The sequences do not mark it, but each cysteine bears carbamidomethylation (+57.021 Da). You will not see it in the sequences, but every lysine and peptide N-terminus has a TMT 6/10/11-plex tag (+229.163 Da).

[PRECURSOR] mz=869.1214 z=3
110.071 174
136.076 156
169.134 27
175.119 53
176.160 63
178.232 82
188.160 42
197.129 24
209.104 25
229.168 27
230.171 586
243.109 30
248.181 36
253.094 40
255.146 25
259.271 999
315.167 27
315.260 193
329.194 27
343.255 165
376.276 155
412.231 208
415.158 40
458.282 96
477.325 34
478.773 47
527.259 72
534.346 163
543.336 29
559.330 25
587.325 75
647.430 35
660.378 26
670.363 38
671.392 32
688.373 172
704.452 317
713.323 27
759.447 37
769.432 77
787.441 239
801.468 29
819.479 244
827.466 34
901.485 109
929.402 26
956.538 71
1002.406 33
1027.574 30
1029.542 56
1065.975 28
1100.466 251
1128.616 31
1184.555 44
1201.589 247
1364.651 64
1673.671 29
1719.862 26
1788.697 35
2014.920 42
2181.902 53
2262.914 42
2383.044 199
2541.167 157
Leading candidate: IDETVNQGDYLTAHN(+0.98)GIGTK - 99%
Modified residues: deamidation on N15
Chemical formula: C107[13C]8H183N27[15N]2O39
Precursor mass error: -0.5 ppm
Matched intensity: 59%
Source protein: Putative phage-related protein YobO (yobO, O34433)
Protein positions: 758-777
Protein's organism: Bacillus subtilis
Order not fixed by the main ion series: G8-D9
Ions assigned:
- 110.071: immonium H
- 136.076: immonium Y
- 209.104: internal AH
- 230.171: tag ion
- 243.109: internal NQ
- 253.094: internal HN(+0.98)
- 315.167: internal TVN
- 315.260: a1
- 343.255: b1
- 376.276: y1
- 415.158: internal NQGD
- 458.282: b2
- 477.325: y2
- 478.773: y7^2
- 534.346: y3
- 559.330: a3
- 587.325: b3
- 647.430: y4
- 660.378: a4
- 670.363: b4-H2O
- 688.373: b4
- 704.452: y5
- 759.447: a5
- 769.432: b5-H2O
- 787.441: b5
- 801.468: y6-H2O
- 819.479: y6
- 901.485: b6
- 956.538: y7
- 1027.574: y8
- 1029.542: b7
- 1128.616: y9
- 1184.555: b9-NH3
- 1201.589: b9
- 1364.651: b10

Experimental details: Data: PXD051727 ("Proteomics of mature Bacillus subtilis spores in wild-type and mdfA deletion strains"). Species sampled: Bacillus subtilis PY79. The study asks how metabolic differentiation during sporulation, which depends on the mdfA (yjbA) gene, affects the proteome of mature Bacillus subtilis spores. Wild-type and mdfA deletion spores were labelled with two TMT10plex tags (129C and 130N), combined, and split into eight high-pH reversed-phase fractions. The sample: strain: PY79; material: mature spores; extract: high pH reversed-phase peptide fraction; fraction: 2. Enzyme used for proteolysis: trypsin. The mass spectrometer used for acquisition was Orbitrap Fusion.